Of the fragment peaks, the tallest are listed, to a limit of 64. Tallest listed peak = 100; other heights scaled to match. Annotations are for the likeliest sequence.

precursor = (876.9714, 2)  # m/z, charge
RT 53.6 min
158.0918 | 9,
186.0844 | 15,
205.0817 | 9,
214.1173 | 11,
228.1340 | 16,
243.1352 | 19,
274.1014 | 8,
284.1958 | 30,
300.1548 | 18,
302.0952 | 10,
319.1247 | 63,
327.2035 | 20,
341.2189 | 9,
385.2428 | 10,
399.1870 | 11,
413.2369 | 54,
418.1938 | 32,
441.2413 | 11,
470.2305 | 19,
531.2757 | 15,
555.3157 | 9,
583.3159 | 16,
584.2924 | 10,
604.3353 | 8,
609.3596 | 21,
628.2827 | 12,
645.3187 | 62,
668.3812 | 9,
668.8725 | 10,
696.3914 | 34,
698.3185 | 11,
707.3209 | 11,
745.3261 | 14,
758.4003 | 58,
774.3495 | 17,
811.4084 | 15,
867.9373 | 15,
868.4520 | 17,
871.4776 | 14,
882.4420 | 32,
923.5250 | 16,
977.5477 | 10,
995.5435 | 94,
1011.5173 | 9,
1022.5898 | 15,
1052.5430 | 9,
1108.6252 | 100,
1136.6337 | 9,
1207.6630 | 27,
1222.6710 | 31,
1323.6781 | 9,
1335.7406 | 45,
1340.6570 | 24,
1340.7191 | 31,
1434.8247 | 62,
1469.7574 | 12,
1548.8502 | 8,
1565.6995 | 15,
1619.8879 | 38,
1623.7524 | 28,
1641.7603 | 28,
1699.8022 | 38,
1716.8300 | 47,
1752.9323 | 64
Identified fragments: [(205.08, "y2"), (214.12, "int. VN"), (228.13, "int. IN"), (243.14, "int. IE"), (274.10, "int. SDA"), (284.20, "b3"), (300.15, "int. DAI"), (302.10, "y3-NH3"), (319.12, "y3"), (327.20, "int. NLV"), (341.22, "int. IIN"), (385.24, "a4"), (399.19, "int. PVSD"), (413.24, "b4"), (418.19, "y4"), (441.24, "int. NLVN"), (531.28, "y5"), (609.36, "b6"), (628.28, "y6-NH3"), (645.32, "y6"), (696.39, "b7"), (758.40, "y7"), (811.41, "b8"), (868.45, "prec-NH3^2"), (871.48, "y8"), (882.44, "b9"), (977.55, "b10-H2O"), (995.54, "b10"), (1108.63, "b11"), (1222.67, "b12"), (1323.68, "y13-NH3"), (1335.74, "b13"), (1340.72, "y13"), (1434.82, "b14"), (1469.76, "y14"), (1548.85, "b15"), (1619.89, "b16"), (1752.93, "prec")]
Matches:
1. GLIEPVSDAIINLVNAD: high, 99%
PTMs: none
Precursor error: -1.3 ppm
Intensity explained: 72%

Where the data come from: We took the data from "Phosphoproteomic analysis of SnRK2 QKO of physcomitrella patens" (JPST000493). The study looks for phosphoproteins that act downstream of SnRK2 protein kinases in abscisic acid (ABA) signalling in the moss Physcomitrella patens. Phosphoproteomes of a SnRK2 quadruple knockout mutant were measured by label-free LC-MS/MS, presumably alongside wild type. Experimental condition: organism: Physcomitrella patens. The peptides come from proteins digested with trypsin. Source instrument: TripleTOF 5600.